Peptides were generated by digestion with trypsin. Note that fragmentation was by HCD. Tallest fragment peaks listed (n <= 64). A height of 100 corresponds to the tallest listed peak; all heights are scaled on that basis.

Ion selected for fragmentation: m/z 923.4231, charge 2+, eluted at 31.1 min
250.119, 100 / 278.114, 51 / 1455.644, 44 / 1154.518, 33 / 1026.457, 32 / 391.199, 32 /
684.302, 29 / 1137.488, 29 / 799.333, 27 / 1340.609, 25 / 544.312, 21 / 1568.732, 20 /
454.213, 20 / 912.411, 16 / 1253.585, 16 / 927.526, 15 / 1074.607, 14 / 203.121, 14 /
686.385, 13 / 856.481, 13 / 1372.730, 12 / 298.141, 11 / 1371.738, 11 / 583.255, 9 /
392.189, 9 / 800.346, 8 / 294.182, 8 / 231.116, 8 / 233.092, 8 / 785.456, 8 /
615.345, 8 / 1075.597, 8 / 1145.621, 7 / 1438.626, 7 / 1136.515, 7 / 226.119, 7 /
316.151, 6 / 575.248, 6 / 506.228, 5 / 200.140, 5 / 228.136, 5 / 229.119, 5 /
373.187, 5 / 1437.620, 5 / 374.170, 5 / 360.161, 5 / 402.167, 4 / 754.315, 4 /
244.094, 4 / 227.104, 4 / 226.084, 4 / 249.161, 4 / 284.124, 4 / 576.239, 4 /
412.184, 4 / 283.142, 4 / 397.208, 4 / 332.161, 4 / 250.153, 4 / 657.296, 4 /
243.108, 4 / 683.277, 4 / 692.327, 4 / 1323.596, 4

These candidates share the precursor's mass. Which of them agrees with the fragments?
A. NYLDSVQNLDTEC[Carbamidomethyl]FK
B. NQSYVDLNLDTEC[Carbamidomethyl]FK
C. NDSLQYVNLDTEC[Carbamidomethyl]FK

Answer: A

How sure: confident, 99%
Fragment ions: internal VQ-CO = 200.140; internal VQ = 228.136; internal LD = 229.119; internal QN = 243.108; a2 = 250.119; b2 = 278.114; y2 = 294.182; internal LDS-H2O = 298.141; internal LDS = 316.151; b3-H2O = 373.187; b3-NH3 = 374.170; b3 = 391.199; y3 = 454.213; b4 = 506.228; b5-H2O = 575.248; y4 = 583.255; y5 = 684.302; b6 = 692.327; y6 = 799.333; y7 = 912.411; y8 = 1026.457; y9-H2O = 1136.515; y9-NH3 = 1137.488; y9 = 1154.518; y10 = 1253.585; y11-NH3 = 1323.596; y11 = 1340.609; y12-H2O = 1437.620; y12-NH3 = 1438.626; y12 = 1455.644; y13 = 1568.732
Probably mixed in: MVENPEAFAAVAAPASAAK, 2+, precursor 922.97. Ions: b2 = 231.116; b3 = 360.161; y6 = 544.312; y7 = 615.345; y8 = 686.385; y9 = 785.456; y11 = 927.526; y15 = 1371.738